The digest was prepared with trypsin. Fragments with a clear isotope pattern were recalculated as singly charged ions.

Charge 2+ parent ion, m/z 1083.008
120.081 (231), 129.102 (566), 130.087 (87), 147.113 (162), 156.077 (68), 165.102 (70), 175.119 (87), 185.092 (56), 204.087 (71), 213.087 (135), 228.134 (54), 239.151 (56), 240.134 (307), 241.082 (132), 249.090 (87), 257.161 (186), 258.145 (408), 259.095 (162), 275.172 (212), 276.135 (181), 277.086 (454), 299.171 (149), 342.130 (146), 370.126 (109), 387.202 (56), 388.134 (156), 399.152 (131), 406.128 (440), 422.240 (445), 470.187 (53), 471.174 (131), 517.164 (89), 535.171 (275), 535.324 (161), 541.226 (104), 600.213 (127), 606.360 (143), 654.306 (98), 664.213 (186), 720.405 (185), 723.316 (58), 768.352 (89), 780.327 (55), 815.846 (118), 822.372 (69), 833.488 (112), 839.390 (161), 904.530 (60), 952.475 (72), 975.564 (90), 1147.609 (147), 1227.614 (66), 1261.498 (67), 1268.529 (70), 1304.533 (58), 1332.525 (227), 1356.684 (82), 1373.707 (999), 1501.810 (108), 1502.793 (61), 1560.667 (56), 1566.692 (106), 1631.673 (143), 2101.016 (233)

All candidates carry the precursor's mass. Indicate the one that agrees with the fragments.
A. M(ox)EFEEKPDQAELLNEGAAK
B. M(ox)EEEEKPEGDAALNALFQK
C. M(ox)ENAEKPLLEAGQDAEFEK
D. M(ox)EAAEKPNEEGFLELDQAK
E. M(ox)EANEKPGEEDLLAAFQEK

(B)

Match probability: 0.99
Marked peaks:
imm(F): 120.081
y1-H2O: 129.102
y1-NH3: 130.087
y1: 147.113
b2-CH4SO: 213.087
LN internal: 228.134
EE-H2O internal: 241.082
a2: 249.090
y2-H2O: 257.161
y2-NH3: 258.145
EE internal: 259.095
y2: 275.172
FQ internal: 276.135
b2: 277.086
ALN internal: 299.171
b3-CH4SO: 342.130
EEE-H2O internal: 370.126
EEE internal: 388.134
PEGD internal: 399.152
b3: 406.128
y3: 422.240
PEGDA internal: 470.187
b4-CH4SO: 471.174
b4-H2O: 517.164
b4: 535.171
y4: 535.324
PEGDAA internal: 541.226
b5-CH4SO: 600.213
y5: 606.360
b5: 664.213
y6: 720.405
b13²⁺: 723.316
b14²⁺: 780.327
b15²⁺: 815.846
y7: 833.488
y8: 904.530
y9: 975.564
y11: 1147.609
b11: 1261.498
b12-CH4SO: 1268.529
a12: 1304.533
b12: 1332.525
y13-NH3: 1356.684
y13: 1373.707
y14: 1501.810
b15-CH4SO: 1566.692